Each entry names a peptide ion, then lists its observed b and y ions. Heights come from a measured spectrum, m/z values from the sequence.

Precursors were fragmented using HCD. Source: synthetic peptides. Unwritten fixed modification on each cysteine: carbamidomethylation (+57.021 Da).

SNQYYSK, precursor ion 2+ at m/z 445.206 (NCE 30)
147.113	0.47 = y1
202.082	0.47 = b2
234.145	1.00 = y2
330.141	0.13 = b3
344.669	0.01 = y5++
397.208	0.81 = y3
401.690	0.03 = y6++
493.204	0.05 = b4
560.271	0.67 = y4
688.330	0.50 = y5
802.373	0.12 = y6

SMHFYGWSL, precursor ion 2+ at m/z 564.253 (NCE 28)
110.071	0.06 = Imm-H
132.102	0.66 = y1
219.134	1.00 = y2
356.139	0.23 = b3
455.189	0.11 = b7++
503.207	0.29 = b4
666.270	0.18 = b5
723.292	0.30 = b6
909.371	0.51 = b7
996.403	0.27 = b8

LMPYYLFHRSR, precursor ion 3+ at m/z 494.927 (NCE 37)
175.119	0.32 = y1
245.132	0.07 = b2
262.151	0.06 = y2
278.159	0.02 = y4++
351.693	0.06 = y5++
408.235	0.16 = y6++
418.252	0.02 = y3
489.767	0.53 = y7++
555.311	0.06 = y4
571.299	0.77 = y8++
611.315	0.15 = b9++
619.825	1.00 = y9++
685.345	0.24 = y10++
702.379	0.08 = y5
781.395	0.01 = b6
815.464	0.05 = y6
978.527	0.04 = y7

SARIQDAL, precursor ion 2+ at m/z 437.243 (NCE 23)
132.102	0.51 = y1
159.076	0.06 = b2
203.139	0.13 = y2
278.664	0.04 = b5++
315.178	0.05 = b3
318.166	0.03 = y3
336.177	0.29 = b6++
371.696	0.25 = b7++
446.225	0.01 = y4
556.320	0.21 = b5
671.347	0.63 = b6
715.410	0.05 = y6
742.384	1.00 = b7

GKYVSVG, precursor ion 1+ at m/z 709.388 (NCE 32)
175.108	0.08 = y2
186.124	0.71 = b2
262.140	0.14 = y3
349.187	1.00 = b3
448.255	1.00 = b4
524.271	0.08 = y5
535.287	0.51 = b5
634.356	0.46 = b6

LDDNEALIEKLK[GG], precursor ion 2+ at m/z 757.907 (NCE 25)
229.118	0.06 = b2
261.156	0.92 = y1
344.145	0.08 = b3
374.240	0.28 = y2
458.188	0.07 = b4
502.335	0.32 = y3
587.231	0.32 = b5
631.377	0.85 = y4
643.851	0.13 = y10++
658.268	0.34 = b6
701.365	0.20 = y11++
744.461	1.00 = y5
771.352	0.29 = b7
857.545	0.95 = y6
884.436	0.24 = b8
928.583	0.85 = y7
1013.479	0.15 = b9
1057.625	0.21 = y8
1141.573	0.07 = b10
1171.668	0.08 = y9
1254.658	0.49 = b11

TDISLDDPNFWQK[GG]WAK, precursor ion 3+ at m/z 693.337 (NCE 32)
147.113	0.22 = y1
217.082	0.89 = b2
218.150	0.26 = y2
330.166	0.15 = b3
404.229	0.32 = y3
417.198	0.12 = b4
480.756	0.03 = y6++
554.290	0.03 = y7++
611.312	0.04 = y8++
645.309	0.02 = b6
646.367	0.36 = y4
659.838	1.00 = y9++
717.352	0.11 = y10++
760.336	0.05 = b7
774.426	0.42 = y5
774.865	0.15 = y11++
831.407	0.09 = y12++
857.389	0.04 = b8
874.923	0.19 = y13++
931.465	0.06 = y14++
960.505	0.64 = y6
971.432	0.03 = b9
1107.573	0.33 = y7
1221.616	0.16 = y8
1318.669	0.42 = y9
1433.696	0.07 = y10
1548.723	0.09 = y11

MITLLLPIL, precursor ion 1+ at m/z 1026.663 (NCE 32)
245.132	0.45 = b2
245.186	0.14 = y2
342.239	0.49 = y3
346.180	0.82 = b3
455.323	0.20 = y4
459.264	1.00 = b4
572.348	0.43 = b5
685.432	0.06 = b6
782.484	0.06 = b7